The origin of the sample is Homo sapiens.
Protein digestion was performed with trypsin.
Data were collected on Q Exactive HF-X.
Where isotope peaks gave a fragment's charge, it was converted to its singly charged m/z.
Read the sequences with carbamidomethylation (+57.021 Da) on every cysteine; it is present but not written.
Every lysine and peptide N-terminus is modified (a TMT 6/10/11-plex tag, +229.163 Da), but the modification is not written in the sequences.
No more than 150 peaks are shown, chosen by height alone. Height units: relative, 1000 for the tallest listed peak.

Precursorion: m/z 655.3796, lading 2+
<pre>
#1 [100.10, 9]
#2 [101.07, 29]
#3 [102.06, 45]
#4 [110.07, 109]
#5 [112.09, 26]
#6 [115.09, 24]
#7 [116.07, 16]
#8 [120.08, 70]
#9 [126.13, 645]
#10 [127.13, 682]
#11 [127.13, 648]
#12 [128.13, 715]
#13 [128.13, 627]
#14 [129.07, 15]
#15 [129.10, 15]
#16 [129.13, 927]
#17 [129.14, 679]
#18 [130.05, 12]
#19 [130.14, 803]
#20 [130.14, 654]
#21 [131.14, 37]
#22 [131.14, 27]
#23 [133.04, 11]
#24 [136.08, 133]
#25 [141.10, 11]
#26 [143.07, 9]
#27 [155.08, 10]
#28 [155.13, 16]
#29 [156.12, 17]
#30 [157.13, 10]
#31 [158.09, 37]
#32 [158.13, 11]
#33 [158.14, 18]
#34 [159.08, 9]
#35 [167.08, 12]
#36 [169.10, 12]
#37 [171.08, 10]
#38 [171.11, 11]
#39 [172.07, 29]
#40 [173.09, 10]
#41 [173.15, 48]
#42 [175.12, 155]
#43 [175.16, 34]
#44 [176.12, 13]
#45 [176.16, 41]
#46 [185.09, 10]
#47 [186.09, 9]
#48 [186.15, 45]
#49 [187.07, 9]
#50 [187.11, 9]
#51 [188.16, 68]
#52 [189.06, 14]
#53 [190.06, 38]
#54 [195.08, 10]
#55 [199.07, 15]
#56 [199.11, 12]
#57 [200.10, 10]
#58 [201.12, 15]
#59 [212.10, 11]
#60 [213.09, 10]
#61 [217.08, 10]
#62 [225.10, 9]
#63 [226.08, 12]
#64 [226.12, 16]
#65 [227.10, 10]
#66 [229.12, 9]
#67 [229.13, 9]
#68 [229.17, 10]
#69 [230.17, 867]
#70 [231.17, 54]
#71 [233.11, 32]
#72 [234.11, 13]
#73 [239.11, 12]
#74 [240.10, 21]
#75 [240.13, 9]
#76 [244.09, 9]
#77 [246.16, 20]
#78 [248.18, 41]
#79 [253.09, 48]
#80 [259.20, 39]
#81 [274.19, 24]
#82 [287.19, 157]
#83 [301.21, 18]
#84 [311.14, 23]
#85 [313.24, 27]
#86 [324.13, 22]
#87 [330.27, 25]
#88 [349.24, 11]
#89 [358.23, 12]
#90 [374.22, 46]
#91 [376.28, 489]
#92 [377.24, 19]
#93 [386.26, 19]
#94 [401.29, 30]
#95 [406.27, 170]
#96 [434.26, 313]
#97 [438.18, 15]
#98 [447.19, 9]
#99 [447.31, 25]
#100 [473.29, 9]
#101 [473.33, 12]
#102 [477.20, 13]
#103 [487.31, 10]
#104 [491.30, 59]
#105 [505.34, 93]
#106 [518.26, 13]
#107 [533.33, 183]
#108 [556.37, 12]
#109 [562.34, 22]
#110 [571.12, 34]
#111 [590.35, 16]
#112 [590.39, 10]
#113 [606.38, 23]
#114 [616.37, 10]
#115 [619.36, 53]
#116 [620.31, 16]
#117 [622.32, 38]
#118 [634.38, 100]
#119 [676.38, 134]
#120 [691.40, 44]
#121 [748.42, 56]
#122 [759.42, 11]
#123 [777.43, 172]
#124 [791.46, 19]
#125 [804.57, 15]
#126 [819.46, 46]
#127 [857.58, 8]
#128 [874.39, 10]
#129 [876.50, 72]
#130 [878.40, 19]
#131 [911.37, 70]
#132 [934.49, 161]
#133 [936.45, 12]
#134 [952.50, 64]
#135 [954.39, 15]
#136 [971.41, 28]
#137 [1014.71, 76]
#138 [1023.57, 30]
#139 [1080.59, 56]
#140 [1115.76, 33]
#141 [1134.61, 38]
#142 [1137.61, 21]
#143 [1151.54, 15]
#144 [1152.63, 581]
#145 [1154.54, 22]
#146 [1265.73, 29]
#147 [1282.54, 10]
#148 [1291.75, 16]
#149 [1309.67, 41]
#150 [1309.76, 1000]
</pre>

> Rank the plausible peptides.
{"GFVTGGADK": "99%"}

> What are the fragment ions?
immonium F at 120.08, reporter ion at 126.13, reporter ion at 127.13, reporter ion at 127.13, reporter ion at 128.13, reporter ion at 128.13, reporter ion at 129.13, reporter ion at 129.14, reporter ion at 130.14, reporter ion at 130.14, reporter ion at 131.14, reporter ion at 131.14, internal GGA at 186.09, whole tag at 230.17, whole tag isotope at 231.17, internal GAD at 244.09, a1 at 259.20, b1 at 287.19, y1 at 376.28, a2 at 406.27, b2 at 434.26, y2-H2O at 473.29, y2 at 491.30, a3 at 505.34, b3 at 533.33, y3 at 562.34, a4 at 606.38, b4-H2O at 616.37, y4 at 619.36, b4 at 634.38, y5 at 676.38, b5 at 691.40, b6 at 748.42, y6-H2O at 759.42, y6 at 777.43, a7 at 791.46, b7 at 819.46, y7 at 876.50, b8 at 934.49, y8 at 1023.57, parent at 1309.76

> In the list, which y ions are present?
y1, y2, y3, y4, y5, y6, y7 and y8.

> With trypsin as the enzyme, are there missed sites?
None were missed.

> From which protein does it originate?
WD repeat-containing protein 3 (WDR3, Q9UNX4), residues 510 to 518.